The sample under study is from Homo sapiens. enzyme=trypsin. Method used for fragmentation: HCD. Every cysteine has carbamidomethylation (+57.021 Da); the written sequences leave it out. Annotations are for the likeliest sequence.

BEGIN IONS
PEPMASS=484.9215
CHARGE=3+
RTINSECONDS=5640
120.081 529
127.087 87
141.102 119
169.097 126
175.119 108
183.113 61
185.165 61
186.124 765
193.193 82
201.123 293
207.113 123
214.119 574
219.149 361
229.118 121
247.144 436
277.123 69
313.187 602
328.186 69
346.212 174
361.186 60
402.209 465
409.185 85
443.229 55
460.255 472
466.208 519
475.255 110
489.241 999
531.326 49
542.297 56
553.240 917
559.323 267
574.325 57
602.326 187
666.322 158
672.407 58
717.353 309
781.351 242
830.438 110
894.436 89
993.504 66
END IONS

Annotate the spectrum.
175.119: y1 +R; 409.185: y3 +SM[Oxidation]; 466.208: y4 +G; 553.240: y5 +S; 277.123: y5^2+; 666.322: y6 +I; 781.351: y7 +D; 894.436: y8 +I; 993.504: y9 +V; 214.119: b2 +NV; 313.187: b3 +V; 460.255: b4 +F; 559.323: b5 +V; 672.407: b6 +I; 402.209: y4-CH4SO; 489.241: y5-CH4SO; 602.326: y6-CH4SO; 717.353: y7-CH4SO; 830.438: y8-CH4SO; 443.229: b4-NH3; 542.297: b5-NH3; 186.124: a2; 531.326: a5; 183.113: IS-H2O internal; 201.123: IS internal; 219.149: VF-CO internal; 229.118: ID internal; 247.144: VF internal; 328.186: VID internal; 346.212: VVF internal; 475.255: FVID internal; 120.081: F immonium

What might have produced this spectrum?
1. NVVFVIDISGSM[Oxidation]R | confident, 99%

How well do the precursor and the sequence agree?
Against the calculated m/z of 484.9220, the error is -1.1 ppm.

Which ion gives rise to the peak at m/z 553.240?
The signal at m/z 553.240 is annotated y5: the last 5 residues (SGSMR), charge 1+.

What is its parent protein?
Inter-alpha-trypsin inhibitor heavy chain H1 (ITIH1, P19827), residues 292 to 304.

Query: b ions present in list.
b2, b3, b4, b5 and b6.